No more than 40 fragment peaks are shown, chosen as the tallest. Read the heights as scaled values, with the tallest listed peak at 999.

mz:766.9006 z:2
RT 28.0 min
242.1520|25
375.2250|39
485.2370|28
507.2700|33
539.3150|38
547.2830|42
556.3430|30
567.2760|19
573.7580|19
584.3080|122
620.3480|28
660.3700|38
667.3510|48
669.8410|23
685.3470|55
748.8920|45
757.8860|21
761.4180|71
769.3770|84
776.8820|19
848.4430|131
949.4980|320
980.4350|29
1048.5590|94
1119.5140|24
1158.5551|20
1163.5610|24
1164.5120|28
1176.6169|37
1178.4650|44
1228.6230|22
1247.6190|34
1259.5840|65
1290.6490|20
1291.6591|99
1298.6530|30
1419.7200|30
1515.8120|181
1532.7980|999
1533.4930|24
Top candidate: LQDQVTSTLGDLSR
Match probability: 99%
Molecular formula: C63H109N19O25 | Calculated monoisotopic mass: 1531.7842 Da | Precursor mass error: +1.6 ppm | Intensity explained: 71% | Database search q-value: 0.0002 | Order not fixed by the main ion series: G10-D11, L12-R14
Assigned peaks:
ion	m/z
y5	547.28
y6	660.37
y7	761.42
y8	848.44
y9	949.50
y10	1048.56
y11	1176.62
y12	1291.66
y13	1419.72
b2	242.15
b4	485.24
b5	584.31
b6	685.35
b11	1158.56
b5-17	567.28
b6-18	667.35
parent-18^2+	757.89
parent	1532.80

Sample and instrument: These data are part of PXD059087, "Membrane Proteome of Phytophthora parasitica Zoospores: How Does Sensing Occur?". Organism(s): Phytophthora nicotianae. Experimental condition: material: zoospore flagella membrane fraction; time: zoospore stage; medium: V8 liquid medium, then 2% water agar for 7 days, zoospores released in water; extract: membrane-enriched (Mem-PER), SDS-PAGE gel band in-gel tryptic digest. The digest was prepared with trypsin. Measurements were performed with timsTOF Pro as the instrument.